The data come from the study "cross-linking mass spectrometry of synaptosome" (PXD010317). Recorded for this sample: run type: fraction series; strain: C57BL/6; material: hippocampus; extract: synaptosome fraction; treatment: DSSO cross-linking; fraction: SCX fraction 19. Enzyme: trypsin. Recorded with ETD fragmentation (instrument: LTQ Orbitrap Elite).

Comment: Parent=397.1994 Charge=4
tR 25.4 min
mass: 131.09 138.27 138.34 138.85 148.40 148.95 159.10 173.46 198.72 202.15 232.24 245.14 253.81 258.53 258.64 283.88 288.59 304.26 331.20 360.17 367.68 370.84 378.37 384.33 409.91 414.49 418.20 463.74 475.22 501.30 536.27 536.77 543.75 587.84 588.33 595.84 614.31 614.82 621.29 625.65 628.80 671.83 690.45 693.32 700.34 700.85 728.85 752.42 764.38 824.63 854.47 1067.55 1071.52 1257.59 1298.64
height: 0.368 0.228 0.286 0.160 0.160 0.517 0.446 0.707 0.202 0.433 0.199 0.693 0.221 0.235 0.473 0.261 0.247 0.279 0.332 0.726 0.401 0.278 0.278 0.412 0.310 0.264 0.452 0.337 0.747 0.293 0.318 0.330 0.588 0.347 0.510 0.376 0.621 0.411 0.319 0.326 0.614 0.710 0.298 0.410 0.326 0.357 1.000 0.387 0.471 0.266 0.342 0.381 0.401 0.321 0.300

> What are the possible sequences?
AIEAVHNTAM(ox)RDGGK
Certainty: 99%

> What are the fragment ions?
131.09,z1
202.15,c2
245.14,z3
258.64,z5^2
331.20,c3
360.17,z4
367.68,z7^2
418.20,z8^2
475.22,z9^2
501.30,c5
536.27,c10^2
536.77,c10^2 M+1
543.75,z10^2
614.31,c11^2
628.80,z12^2
671.83,c12^2
693.32,z13^2
700.34,c13^2
700.85,c13^2 M+1
728.85,c14^2
752.42,c7
1071.52,c10

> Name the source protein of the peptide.
NCK-interacting protein with SH3 domain (Nckipsd, Q9ESJ4), residues 70 to 84.